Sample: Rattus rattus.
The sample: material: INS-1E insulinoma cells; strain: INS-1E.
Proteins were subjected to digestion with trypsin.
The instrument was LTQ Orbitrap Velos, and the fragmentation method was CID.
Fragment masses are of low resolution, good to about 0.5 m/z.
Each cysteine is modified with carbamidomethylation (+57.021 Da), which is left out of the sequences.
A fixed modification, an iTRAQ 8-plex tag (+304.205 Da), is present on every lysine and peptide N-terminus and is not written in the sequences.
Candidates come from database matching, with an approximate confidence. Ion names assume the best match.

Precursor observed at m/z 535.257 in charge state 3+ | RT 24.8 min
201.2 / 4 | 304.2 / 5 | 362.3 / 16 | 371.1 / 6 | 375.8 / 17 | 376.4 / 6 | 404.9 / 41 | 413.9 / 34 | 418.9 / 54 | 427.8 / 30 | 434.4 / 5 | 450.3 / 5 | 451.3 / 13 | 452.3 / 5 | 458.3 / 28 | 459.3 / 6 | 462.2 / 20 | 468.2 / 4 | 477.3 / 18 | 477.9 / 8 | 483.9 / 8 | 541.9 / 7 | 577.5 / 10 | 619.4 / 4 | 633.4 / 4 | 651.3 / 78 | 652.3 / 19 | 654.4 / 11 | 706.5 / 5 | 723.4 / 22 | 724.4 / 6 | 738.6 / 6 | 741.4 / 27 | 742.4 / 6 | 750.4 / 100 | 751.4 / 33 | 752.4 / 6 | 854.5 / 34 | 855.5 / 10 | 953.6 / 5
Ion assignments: 304.2 is y2 +ER | 451.3 is y3 +M[Oxidation] | 651.3 is y5 +EA | 750.4 is y6 +V | 375.8 is y6^2 | 434.4 is b1 +E | 654.4 is b3 +GM[Dioxidation] | 741.4 is b4 +S | 854.5 is b5 +I | 427.8 is b5^2 | 953.6 is b6 +V | 477.3 is b6^2 | 541.9 is b7^2 +E | 577.5 is b8^2 +A | 633.4 is y5-18 | 723.4 is b4-18 | 418.9 is b5-18^2 | 468.2 is b6-18^2 | 706.5 is b10-18^2 | 452.3 is y3 M+1 | 652.3 is y5 M+1 | 724.4 is b4-18 M+1 | 742.4 is b4 M+1 | 751.4 is y6 M+1 | 855.5 is b5 M+1
Best hit: EGM[Dioxidation]SIVEAM[Oxidation]ER 85%
Matched intensity: 73%
Backbone bonds with an ion: 8 of 10
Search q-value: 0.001
Precursor neutral mass: 1602.749 Da
Residues the ladder does not order: G2-M3, E10-R11